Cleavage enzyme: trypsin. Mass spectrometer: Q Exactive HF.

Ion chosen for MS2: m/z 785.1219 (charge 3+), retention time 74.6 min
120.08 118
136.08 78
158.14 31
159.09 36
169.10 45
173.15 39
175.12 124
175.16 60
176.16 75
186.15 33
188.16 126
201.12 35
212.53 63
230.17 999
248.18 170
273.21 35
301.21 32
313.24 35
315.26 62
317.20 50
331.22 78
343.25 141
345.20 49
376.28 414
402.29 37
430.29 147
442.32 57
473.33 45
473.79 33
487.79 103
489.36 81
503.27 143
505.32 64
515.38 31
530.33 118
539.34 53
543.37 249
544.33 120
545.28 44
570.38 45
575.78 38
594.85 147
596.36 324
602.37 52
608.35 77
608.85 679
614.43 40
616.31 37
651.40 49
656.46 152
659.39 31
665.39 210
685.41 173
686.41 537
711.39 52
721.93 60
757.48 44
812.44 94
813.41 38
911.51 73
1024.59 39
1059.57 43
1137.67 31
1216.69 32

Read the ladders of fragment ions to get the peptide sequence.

The neutral mass is 2352.344 Da for the 3+ precursor at m/z 785.1219.

In the y series, reading runs from the C-terminus and begins at water plus a proton (19.018):
y1 376.28: +357.26 = K(+229.16)
y2 539.34: +163.06 = Y
y3 596.36: +57.02 = G
y4 711.39: +115.03 = perhaps D
y5 812.44: +101.05 = T
y6 911.51: +99.07 = V
y7 1024.59: +113.08 = L/I
y8 1137.67: +113.08 = L/I
Subtract the last y ion from the whole peptide (MH+): 1215.68 = an open gap

Series: b; read from: N-terminus; start: a proton (1.007):
b1 317.20: +316.19 = S with the terminal +229.16
b(n) 503.27: +186.07 = a gap consistent with W, or A + D, or E + G
b(n) 1216.69: +713.42 = an open gap

That gives (+229.16)-S{186.07}{713.42}LLVT{115.03}GYK(+229.16); these steps do not settle the rest. L stands for leucine or isoleucine, which have the same mass.

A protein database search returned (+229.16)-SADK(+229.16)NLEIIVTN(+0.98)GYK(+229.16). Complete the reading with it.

186.07: AD, 186.064 by calculation
713.42: K(+229.16)NLE, 713.427 by calculation
115.03: N(+0.98), 115.027 by calculation
The whole peptide comes to 2352.351 Da, against 2352.344 measured.

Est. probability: 99%
Peak assignments: 136.08 [imm. Y], 230.17 [cleaved tag], 317.20 [b1], 376.28 [y1], 487.79 [b5^2], 503.27 [b3], 539.34 [y2], 544.33 [b6^2], 596.36 [y3], 608.85 [b7^2], 665.39 [b8^2], 711.39 [y4], 721.93 [b9^2], 812.44 [y5], 911.51 [y6], 1024.59 [y7], 1137.67 [y8], 1216.69 [b7]